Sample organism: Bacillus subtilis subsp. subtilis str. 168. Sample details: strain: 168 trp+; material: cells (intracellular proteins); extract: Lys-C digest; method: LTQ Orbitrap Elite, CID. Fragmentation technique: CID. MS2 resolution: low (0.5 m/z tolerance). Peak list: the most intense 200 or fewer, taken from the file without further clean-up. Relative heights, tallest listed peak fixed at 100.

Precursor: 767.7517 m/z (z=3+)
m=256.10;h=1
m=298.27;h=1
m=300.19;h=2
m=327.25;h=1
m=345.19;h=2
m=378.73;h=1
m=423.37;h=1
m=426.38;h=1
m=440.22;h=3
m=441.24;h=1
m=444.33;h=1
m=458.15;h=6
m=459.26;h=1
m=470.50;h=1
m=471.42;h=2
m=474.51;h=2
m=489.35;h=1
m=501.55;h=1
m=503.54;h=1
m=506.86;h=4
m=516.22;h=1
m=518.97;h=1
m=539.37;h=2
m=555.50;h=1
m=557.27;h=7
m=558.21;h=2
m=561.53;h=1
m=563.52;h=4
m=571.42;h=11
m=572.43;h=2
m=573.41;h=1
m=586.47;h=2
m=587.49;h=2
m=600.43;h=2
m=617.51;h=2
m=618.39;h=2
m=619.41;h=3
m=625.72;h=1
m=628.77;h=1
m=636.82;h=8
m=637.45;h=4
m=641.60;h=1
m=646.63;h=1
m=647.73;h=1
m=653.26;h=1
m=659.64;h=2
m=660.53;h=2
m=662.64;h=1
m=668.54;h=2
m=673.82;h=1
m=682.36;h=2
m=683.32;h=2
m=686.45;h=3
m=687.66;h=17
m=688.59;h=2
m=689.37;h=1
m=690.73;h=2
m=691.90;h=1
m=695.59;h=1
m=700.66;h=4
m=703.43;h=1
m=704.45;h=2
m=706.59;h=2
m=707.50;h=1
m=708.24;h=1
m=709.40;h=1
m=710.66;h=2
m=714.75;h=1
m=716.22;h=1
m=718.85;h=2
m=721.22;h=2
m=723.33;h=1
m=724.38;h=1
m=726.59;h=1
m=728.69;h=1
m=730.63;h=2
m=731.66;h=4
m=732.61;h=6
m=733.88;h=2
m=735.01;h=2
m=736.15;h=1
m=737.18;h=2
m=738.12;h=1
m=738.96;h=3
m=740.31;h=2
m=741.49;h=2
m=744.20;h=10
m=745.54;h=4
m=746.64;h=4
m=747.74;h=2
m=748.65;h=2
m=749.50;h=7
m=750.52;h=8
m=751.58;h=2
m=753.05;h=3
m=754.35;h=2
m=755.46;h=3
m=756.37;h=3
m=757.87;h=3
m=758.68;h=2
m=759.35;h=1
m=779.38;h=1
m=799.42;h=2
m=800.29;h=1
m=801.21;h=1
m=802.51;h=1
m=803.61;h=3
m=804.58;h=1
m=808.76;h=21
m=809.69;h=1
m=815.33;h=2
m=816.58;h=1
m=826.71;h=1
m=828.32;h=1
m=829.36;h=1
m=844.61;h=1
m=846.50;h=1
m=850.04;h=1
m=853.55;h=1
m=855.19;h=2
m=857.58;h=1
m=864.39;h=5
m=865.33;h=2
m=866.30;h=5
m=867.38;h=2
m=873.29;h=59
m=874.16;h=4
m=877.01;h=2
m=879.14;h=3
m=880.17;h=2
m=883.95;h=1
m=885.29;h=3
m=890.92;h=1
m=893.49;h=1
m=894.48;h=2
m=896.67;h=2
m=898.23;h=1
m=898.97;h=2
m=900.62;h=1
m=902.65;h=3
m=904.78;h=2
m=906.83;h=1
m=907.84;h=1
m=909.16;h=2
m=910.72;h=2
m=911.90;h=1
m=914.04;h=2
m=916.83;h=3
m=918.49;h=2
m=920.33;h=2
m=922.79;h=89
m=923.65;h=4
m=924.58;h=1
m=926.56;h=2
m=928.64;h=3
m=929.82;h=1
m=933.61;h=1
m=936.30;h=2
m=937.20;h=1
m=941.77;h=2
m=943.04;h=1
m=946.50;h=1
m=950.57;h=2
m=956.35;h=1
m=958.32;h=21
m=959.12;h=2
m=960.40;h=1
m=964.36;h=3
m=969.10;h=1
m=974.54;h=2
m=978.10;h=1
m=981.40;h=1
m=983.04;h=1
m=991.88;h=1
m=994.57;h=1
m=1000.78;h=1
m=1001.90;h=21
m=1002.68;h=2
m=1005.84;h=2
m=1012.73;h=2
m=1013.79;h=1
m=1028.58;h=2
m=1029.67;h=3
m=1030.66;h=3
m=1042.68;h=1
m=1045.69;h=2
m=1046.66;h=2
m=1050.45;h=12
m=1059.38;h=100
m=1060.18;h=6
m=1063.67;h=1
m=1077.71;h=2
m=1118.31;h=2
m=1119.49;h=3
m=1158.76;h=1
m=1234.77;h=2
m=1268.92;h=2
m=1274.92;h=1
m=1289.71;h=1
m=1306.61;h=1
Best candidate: AIDSAVEELTFIAGQK[Carbamidomethyl]PVVTR
ID confidence: 0.90
Competing matches: none
Elemental formula: C102H169N27O33
Calculated monoisotopic mass: 2300.2376 Da
Error: -1.9 ppm
Explained intensity: 56%
Backbone bonds with an ion: 10 of 20
Protein match: Large ribosomal subunit protein uL5 (rplE, P12877)
Residues: 49-69
Matched peaks: y5 = 571.42, y10^2 = 563.52, y11^2 = 636.82, y12^2 = 687.66, y14^2 = 808.76, y15^2 = 873.29, y16^2 = 922.79, y17^2 = 958.32, y18^2 = 1001.90, y19^2 = 1059.38, b5 = 458.15, b6 = 557.27, b7 = 686.45, b9 = 928.64, b10 = 1029.67, b5-H2O = 440.22, y13^2 or y20^3 = 744.20, y19-H2O^2 or y19-NH3^2 = 1050.45, b5-H2O M+1 = 441.24, b5 M+1 = 459.26, b6 M+1 = 558.21, y5 M+1 = 572.43, b9 M+1 = 929.82